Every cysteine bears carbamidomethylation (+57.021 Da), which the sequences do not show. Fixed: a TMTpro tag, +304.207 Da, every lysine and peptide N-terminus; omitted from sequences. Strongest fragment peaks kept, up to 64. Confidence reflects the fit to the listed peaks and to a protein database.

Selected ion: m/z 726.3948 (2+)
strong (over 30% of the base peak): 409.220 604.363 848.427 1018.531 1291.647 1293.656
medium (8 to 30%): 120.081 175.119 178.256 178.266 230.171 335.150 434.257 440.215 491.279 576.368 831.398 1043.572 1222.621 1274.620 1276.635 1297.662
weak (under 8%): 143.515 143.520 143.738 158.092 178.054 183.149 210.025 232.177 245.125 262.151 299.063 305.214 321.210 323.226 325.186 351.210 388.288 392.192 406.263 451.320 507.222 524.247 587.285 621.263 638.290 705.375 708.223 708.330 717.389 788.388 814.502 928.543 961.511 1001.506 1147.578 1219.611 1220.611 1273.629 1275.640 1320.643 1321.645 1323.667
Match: EGLPINDFSR, probability 0.99
Molecular formula: C58[13C]7H103N15[15N]2O20
Calculated mass: 1450.7741 Da
Precursor mass error: +0.7 ppm
Matched intensity: 46%
Backbone bonds with an ion: 8 of 9
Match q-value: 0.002
Source protein: Malate dehydrogenase, cytoplasmic (Mdh1, P14152)
Organism: Mus musculus
Fragment assignments: 120.081 [imm. F]; 158.092 [y1-NH3]; 175.119 [y1]; 245.125 [y2-NH3]; 262.151 [y2]; 305.214 [whole tag]; 325.186 [internal PIN]; 392.192 [y3-NH3]; 406.263 [a1]; 409.220 [y3]; 434.257 [b1]; 440.215 [internal PIND]; 491.279 [b2]; 507.222 [y4-NH3]; 524.247 [y4]; 576.368 [a3]; 587.285 [internal PINDF]; 604.363 [b3]; 621.263 [y5-NH3]; 638.290 [y5]; 717.389 [precursor-H2O^2]; 814.502 [b5]; 831.398 [y7-NH3]; 848.427 [y7]; 928.543 [b6]; 961.511 [y8]; 1001.506 [y9-NH3]; 1018.531 [y9]; 1043.572 [b7]

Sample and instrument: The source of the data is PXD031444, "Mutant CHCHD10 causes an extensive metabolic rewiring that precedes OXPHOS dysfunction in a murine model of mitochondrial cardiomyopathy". Sample: Mus musculus. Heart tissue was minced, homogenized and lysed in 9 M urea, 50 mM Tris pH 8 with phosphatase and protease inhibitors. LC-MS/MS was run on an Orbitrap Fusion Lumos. Protease used: trypsin. Acquisition details: instrument Orbitrap Fusion Lumos, fragmentation HCD.